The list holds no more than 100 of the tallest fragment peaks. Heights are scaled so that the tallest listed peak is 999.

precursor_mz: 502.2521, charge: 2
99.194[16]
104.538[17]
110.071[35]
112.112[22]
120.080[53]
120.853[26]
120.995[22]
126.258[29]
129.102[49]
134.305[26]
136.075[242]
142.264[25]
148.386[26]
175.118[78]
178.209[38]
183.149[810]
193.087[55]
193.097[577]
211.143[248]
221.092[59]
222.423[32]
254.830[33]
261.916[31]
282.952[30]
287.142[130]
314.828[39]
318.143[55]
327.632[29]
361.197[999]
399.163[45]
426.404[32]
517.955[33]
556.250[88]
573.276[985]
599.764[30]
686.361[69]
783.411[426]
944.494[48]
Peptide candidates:
#1 GYPIPDWR, 99%
Mods: none
Chemical formula: C48H66N12O12
Calculated monoisotopic mass: 1002.4923 Da
Precursor error: -2.7 ppm
Explained intensity: 86%
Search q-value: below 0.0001
Protein match: Fmu (Sun) domain protein (Fjoh_4781, A5FAI6)
Observed mass: 1002.490 Da
Residues the ladder does not order: G1-Y2, P5-D6
Fragment assignments:
  136.075 immonium Y
  175.118 y1
  183.149 int. PI-CO
  193.097 a2
  211.143 int. PI
  221.092 b2
  287.142 y4++
  318.143 b3
  361.197 y2
  399.163 int. PDW
  556.250 y4-NH3
  573.276 y4
  686.361 y5
  783.411 y6

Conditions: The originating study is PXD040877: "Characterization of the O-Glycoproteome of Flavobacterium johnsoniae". This one is from Flavobacterium johnsoniae UW101. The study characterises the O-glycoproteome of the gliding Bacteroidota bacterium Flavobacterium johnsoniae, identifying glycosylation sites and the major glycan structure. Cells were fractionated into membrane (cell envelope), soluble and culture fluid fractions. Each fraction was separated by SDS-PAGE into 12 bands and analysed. Proteins were digested with trypsin. Spectra were acquired on Orbitrap Fusion Lumos.